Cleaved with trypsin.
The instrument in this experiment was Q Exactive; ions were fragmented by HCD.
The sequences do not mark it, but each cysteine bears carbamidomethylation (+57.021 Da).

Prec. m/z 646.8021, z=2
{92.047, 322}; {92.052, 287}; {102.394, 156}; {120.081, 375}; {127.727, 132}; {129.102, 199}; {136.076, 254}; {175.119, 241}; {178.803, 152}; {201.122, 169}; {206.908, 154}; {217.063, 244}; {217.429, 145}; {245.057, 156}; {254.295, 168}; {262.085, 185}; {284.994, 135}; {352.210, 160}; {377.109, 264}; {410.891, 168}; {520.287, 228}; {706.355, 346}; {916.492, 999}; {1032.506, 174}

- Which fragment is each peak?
  175.119 y1 | 245.057 b2-NH3 | 262.085 b2 | 377.109 b3 | 520.287 y4 | 706.355 y6 | 916.492 y8

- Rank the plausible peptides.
  M(ox)NDPIADMLTR (99%)